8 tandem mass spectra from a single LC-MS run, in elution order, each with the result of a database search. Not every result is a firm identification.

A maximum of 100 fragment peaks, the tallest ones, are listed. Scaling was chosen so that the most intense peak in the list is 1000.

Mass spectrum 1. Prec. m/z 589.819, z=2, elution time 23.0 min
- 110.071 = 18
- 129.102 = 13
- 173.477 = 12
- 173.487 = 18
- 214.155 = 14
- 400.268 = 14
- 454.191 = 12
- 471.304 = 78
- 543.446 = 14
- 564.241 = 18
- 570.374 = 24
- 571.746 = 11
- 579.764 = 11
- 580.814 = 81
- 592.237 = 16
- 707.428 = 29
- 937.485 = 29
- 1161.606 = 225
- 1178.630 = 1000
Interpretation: QIDDHVPKRA
How sure: 0.90
Next best: none in contention
Calculated monoisotopic mass: 1177.6204 Da | Backbone bonds with an ion: 4 of 9 | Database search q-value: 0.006 | Source protein: Dihydropyrimidinase-related protein 5 (DPYSL5, Q9BPU6) | Precursor neutral mass: 1177.623 Da
Peak assignments: 110.071 is imm(H), 214.155 is a2, 454.191 is b4-H2O, 471.304 is y4, 570.374 is y5, 580.814 is parent-H2O 2+, 592.237 is b5-NH3, 707.428 is y6, 937.485 is y8, 1178.630 is parent

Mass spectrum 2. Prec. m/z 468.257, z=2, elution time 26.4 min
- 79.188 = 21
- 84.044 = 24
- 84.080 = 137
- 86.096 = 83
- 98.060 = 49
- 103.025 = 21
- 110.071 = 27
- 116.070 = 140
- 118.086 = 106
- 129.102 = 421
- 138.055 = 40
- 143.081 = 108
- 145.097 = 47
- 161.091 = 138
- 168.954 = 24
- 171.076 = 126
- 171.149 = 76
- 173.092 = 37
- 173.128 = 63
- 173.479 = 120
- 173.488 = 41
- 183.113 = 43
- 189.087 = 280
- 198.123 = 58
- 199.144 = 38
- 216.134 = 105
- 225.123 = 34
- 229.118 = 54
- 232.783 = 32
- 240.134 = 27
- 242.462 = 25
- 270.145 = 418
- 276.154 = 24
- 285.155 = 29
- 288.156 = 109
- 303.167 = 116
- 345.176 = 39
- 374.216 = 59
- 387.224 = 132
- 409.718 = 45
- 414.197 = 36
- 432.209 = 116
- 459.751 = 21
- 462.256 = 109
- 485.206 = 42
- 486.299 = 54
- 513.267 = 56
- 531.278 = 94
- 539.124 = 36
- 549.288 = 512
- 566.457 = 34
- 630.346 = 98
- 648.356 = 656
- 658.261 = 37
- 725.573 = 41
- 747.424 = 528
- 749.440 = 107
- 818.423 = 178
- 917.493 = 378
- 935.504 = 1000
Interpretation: STVVSSKEV
How sure: 0.95
Next best: none in contention
Calculated monoisotopic mass: 934.4971 Da | Backbone bonds with an ion: 5 of 8 | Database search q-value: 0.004 | Source protein: Signal recognition particle 14 kDa protein (SRP14, P37108) | Precursor neutral mass: 934.499 Da
Peak assignments: 84.044 is imm(E-H2O), 84.080 is imm(K-NH3), 118.086 is y1, 161.091 is a2, 171.076 is b2-H2O, 171.149 is internal VV-CO, 189.087 is b2, 198.123 is internal SK-H2O, 199.144 is internal VV, 216.134 is internal SK, 229.118 is y2-H2O, 270.145 is b3-H2O, 285.155 is internal SSK-H2O, 288.156 is b3, 303.167 is internal SSK, 345.176 is internal SKE, 374.216 is y7 2+, 387.224 is b4, 409.718 is b8 2+, 432.209 is internal SSKE, 462.256 is y4, 531.278 is y5-H2O, 549.288 is y5, 630.346 is y6-H2O, 648.356 is y6, 747.424 is y7, 818.423 is b8, 935.504 is parent

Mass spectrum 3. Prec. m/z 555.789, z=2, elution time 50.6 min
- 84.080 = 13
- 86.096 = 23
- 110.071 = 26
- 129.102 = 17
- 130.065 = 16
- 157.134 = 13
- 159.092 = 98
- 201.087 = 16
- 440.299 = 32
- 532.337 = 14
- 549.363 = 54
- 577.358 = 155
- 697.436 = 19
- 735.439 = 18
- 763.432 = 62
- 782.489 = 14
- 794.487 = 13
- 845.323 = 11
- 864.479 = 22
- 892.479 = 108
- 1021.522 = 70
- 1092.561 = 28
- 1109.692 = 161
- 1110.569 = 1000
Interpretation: RLLGHWEEA
How sure: 0.99
Next best: none in contention
Calculated monoisotopic mass: 1109.5618 Da | Backbone bonds with an ion: 5 of 8 | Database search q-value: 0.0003 | Precursor neutral mass: 1109.563 Da
Peak assignments: 86.096 is imm(L/I), 110.071 is imm(H), 159.092 is imm(W), 201.087 is y2-H2O, 440.299 is b4, 549.363 is a5, 577.358 is b5, 735.439 is a6, 763.432 is b6, 864.479 is a7, 892.479 is b7, 1021.522 is b8, 1110.569 is parent

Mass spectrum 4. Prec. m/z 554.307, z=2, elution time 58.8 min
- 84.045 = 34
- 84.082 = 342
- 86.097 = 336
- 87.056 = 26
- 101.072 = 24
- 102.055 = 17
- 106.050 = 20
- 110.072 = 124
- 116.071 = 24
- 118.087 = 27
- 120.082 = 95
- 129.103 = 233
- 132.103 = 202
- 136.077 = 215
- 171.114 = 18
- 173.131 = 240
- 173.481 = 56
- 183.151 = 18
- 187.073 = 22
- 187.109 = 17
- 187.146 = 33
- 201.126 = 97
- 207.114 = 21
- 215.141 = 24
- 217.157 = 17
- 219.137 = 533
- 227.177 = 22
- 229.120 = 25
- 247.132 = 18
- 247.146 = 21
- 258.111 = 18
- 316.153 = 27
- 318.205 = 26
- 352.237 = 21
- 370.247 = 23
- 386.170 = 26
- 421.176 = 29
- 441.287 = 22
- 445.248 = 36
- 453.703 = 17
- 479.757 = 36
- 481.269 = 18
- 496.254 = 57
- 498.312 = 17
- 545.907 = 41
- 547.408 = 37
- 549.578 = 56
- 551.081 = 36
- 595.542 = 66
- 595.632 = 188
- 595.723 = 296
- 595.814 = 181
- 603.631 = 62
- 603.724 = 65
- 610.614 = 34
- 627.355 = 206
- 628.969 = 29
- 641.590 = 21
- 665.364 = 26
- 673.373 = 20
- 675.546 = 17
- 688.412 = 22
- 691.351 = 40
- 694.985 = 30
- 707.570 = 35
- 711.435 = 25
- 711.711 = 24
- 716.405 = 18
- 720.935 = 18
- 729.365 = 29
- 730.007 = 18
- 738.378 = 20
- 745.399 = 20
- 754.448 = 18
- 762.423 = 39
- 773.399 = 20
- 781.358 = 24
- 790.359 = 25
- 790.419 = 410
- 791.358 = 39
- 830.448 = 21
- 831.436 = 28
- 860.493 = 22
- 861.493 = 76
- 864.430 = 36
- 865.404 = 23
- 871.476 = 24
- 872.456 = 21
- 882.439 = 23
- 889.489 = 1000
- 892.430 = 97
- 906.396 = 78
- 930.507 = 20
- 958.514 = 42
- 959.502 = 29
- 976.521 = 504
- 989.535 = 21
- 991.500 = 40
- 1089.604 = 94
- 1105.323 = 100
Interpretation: KLQAGEYVSL
How sure: 0.99
Next best: none in contention
Calculated monoisotopic mass: 1106.5972 Da | Backbone bonds with an ion: 7 of 9 | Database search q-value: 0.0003 | Precursor neutral mass: 1106.599 Da
Peak assignments: 84.045 is imm(E-H2O), 84.082 is imm(K-NH3), 86.097 is imm(L/I), 101.072 is imm(Q), 102.055 is imm(E), 132.103 is y1, 136.077 is imm(Y), 187.073 is internal GE, 187.109 is internal VS, 201.126 is y2-H2O, 219.137 is y2, 258.111 is internal AGE, 318.205 is y3, 352.237 is b3-H2O, 370.247 is b3, 386.170 is internal QAGE, 421.176 is internal AGEY, 441.287 is b4, 445.248 is b8 2+, 479.757 is b9-H2O 2+, 481.269 is y4, 498.312 is b5, 627.355 is b6, 738.378 is y7, 762.423 is a7, 773.399 is b7-NH3, 790.419 is b7, 861.493 is a8, 871.476 is b8-H2O, 872.456 is b8-NH3, 889.489 is b8, 958.514 is b9-H2O, 959.502 is b9-NH3, 976.521 is b9

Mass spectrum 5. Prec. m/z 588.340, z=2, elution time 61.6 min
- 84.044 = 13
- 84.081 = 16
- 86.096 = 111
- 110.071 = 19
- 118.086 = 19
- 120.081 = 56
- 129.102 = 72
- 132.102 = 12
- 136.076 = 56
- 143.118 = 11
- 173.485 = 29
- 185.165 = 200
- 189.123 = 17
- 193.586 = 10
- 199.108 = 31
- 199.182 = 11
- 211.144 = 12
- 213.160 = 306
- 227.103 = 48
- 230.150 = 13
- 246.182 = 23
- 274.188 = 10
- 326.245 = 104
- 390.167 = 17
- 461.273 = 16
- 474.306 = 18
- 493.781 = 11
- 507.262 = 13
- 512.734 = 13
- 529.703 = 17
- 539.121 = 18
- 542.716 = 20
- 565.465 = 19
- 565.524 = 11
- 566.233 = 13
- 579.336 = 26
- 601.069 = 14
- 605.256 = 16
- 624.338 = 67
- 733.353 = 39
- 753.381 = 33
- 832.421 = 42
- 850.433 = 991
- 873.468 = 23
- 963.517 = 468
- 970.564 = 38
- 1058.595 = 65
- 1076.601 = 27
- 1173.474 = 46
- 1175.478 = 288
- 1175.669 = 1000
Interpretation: VLLPEYGGTKV
How sure: 0.99
Next best: none in contention
Calculated monoisotopic mass: 1174.6598 Da | Backbone bonds with an ion: 8 of 10 | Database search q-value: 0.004 | Source protein: 10 kDa heat shock protein, mitochondrial (HSPE1, P61604) | Precursor neutral mass: 1174.665 Da
Peak assignments: 84.044 is imm(E-H2O), 84.081 is imm(K-NH3), 86.096 is imm(L/I), 118.086 is y1, 136.076 is imm(Y), 185.165 is a2, 199.108 is internal PE-CO, 211.144 is internal LP, 213.160 is b2, 227.103 is internal PE, 230.150 is internal TK, 246.182 is y2, 326.245 is b3, 390.167 is internal PEY, 461.273 is y5, 579.336 is parent-H2O 2+, 605.256 is internal PEYGGT, 624.338 is y6, 753.381 is y7, 832.421 is y8-H2O, 850.433 is y8, 963.517 is y9, 1058.595 is b10, 1076.601 is y10, 1175.669 is parent

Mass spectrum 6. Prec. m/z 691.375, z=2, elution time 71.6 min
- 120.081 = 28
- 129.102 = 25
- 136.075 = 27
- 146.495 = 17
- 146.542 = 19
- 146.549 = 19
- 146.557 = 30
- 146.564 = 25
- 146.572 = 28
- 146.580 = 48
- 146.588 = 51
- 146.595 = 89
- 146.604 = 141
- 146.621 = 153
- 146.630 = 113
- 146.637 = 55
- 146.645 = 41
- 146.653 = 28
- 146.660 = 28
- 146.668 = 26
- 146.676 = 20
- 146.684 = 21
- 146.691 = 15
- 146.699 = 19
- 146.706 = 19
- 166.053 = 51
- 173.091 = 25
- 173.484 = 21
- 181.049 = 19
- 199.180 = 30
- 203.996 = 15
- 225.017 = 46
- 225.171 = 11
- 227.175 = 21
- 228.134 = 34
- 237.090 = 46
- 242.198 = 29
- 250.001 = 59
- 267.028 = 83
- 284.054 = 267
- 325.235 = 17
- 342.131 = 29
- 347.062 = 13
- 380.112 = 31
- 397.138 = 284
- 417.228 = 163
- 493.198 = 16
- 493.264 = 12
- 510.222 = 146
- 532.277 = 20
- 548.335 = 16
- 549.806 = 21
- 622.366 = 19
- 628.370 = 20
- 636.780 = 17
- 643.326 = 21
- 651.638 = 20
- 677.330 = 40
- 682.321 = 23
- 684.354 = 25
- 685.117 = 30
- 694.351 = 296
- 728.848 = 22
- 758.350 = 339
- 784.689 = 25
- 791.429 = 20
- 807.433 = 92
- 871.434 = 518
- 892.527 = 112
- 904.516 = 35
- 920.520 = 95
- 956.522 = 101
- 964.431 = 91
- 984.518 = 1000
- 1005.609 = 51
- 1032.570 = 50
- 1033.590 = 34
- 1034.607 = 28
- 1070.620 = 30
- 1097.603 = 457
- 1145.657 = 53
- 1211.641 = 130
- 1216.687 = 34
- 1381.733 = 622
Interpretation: KLISGEYIGALAM(ox)
How sure: 0.90
Next best: none in contention
Calculated monoisotopic mass: 1380.7323 Da | Backbone bonds with an ion: 6 of 12 | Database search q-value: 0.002 | Source protein: Isovaleryl-CoA dehydrogenase, mitochondrial (IVD, P26440) | Precursor neutral mass: 1380.735 Da
Peak assignments: 136.075 is imm(Y), 166.053 is y1, 173.091 is y2-CH4SO, 237.090 is y2, 628.370 is b6, 791.429 is b7, 904.516 is b8, 1032.570 is b10, 1145.657 is b11, 1216.687 is b12, 1381.733 is parent

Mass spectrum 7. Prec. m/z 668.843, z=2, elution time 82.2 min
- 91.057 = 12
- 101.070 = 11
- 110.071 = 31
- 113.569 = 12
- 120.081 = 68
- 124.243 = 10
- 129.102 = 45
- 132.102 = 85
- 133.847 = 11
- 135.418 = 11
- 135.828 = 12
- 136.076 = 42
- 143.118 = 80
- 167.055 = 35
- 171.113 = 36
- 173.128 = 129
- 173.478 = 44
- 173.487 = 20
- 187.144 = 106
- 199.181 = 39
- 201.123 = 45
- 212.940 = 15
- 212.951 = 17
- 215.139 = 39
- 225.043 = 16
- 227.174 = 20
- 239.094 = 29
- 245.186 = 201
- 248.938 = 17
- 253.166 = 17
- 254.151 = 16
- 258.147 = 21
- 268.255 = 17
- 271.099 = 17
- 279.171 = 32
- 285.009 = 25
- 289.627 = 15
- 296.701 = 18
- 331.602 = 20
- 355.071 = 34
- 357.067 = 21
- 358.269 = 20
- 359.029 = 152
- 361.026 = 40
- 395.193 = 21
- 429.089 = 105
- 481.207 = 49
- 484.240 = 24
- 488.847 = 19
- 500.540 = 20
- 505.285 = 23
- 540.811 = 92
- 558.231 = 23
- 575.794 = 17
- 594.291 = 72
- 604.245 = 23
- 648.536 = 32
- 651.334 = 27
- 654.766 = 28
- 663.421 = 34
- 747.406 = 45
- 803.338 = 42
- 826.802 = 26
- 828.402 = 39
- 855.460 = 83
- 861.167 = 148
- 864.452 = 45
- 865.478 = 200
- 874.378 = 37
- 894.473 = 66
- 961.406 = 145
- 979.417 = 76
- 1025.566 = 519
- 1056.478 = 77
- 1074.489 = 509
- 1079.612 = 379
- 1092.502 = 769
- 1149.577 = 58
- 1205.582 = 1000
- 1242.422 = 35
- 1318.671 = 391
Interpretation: SLGGGTGSGM(ox)GTLLI
How sure: 0.65
Next best: SLGGGTGSGM(ox)GTLLL (confidence 0.25)
Leucine and isoleucine cannot be told apart here.
Precursor neutral mass: 1335.671 Da
Peak assignments under the best match: 132.102 is y1, 143.118 is internal LG-CO, 171.113 is internal LG, 173.128 is a2, 187.144 is internal TL-CO, 201.123 is b2, 215.139 is internal TL, 227.174 is y2-H2O, 245.186 is y2, 258.147 is b3, 358.269 is y3, 803.338 is b10-H2O, 864.452 is y9, 961.406 is b12-H2O, 979.417 is b12, 1074.489 is b13-H2O, 1092.502 is b13, 1205.582 is b14

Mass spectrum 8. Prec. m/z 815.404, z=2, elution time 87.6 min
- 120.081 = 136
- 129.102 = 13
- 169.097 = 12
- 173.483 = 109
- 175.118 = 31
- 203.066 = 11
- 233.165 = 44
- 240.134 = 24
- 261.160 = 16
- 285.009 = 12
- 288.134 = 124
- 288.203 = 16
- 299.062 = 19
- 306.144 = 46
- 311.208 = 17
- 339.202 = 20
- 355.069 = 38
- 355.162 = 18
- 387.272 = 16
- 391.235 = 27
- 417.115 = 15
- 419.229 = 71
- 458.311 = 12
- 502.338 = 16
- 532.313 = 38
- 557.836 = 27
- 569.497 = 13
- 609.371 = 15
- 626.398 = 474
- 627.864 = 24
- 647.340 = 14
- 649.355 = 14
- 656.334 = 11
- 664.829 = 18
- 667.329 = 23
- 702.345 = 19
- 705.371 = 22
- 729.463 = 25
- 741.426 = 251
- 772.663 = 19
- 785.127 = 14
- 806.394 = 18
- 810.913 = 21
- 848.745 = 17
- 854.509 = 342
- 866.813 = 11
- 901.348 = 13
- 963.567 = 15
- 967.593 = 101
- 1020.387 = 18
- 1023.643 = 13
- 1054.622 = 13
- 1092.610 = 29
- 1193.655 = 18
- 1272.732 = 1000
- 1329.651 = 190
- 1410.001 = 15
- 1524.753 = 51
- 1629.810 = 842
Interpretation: KLFIGGLSFETTDDS
How sure: 0.90
Next best: none in contention
Calculated monoisotopic mass: 1628.7934 Da | Backbone bonds with an ion: 7 of 14 | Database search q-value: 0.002 | Source protein: Heterogeneous nuclear ribonucleoprotein A3 (HNRNPA3, P51991) | Precursor neutral mass: 1628.793 Da
Peak assignments: 120.081 is imm(F), 203.066 is y2-H2O, 502.338 is b4, 705.371 is b13 2+, 729.463 is b7, 806.394 is parent-H2O 2+, 901.348 is y8, 963.567 is b9, 1092.610 is b10, 1193.655 is b11, 1524.753 is b14, 1629.810 is parent

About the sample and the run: Material from Homo sapiens was analysed. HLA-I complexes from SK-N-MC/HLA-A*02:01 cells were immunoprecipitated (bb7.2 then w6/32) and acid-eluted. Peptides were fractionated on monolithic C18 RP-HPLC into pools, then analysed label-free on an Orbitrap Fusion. Data were acquired on peptides that had not been treated with a protease. The data come from Orbitrap Fusion.